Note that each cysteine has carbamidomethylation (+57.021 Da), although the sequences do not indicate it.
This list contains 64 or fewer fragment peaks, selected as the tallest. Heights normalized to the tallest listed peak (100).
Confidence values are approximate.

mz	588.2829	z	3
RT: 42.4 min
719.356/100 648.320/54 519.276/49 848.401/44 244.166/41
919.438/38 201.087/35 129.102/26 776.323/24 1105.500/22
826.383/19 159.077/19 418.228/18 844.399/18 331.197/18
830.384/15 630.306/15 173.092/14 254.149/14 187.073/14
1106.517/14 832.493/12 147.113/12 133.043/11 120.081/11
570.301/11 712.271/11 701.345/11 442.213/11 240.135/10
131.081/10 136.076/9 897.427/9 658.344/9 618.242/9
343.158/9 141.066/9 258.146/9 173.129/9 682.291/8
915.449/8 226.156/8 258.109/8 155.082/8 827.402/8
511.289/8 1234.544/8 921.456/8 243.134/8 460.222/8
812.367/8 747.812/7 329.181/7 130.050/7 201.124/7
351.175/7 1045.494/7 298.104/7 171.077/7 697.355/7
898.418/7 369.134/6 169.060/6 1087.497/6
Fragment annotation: y7 at 719.356, y6 at 648.320, y5 at 519.276, y8 at 848.401, y2 at 244.166, y9 at 919.438, int(EA) at 201.087, y1-H2O at 129.102, y11 at 1105.500, b2 at 159.077, y4 at 418.228, b9 at 844.399, y3 at 331.197, y8-H2O at 830.384, y6-H2O at 630.306, int(EA-CO) at 173.092, b3-H2O at 254.149, int(EG) at 187.073, y1 at 147.113, y7-H2O at 701.345, int(SLG-H2O) at 240.135, a2 at 131.081, b10-H2O at 897.427, b7 at 658.344, b2-H2O at 141.066, int(SLG) at 258.146, int(SL-CO) at 173.129, b10 at 915.449, y2-H2O at 226.156, int(GEA) at 258.109, b6-H2O at 511.289, y12 at 1234.544, int(LE) at 243.134, y9 2+ at 460.222, b4 at 329.181, int(SL) at 201.124, y7-H2O 2+ at 351.175, b8-H2O at 697.355, int(EG-H2O) at 169.060, y11-H2O at 1087.497
Putative peptide: ASLGSLEGEAEAETSSPK, firm, 99%
Modifications: none
Formula: C72H119N19O32
Monoisotopic mass: 1761.8269 Da
Explained intensity: 75%
Backbone bonds with an ion: 13 of 17
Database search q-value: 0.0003

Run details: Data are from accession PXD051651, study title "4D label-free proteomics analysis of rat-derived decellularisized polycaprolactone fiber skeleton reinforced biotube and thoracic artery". Taxon: Rattus norvegicus. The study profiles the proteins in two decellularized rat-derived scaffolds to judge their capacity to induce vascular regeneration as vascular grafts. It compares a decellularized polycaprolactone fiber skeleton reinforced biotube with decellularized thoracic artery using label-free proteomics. The protease used was trypsin. Acquisition: HCD on Orbitrap Fusion.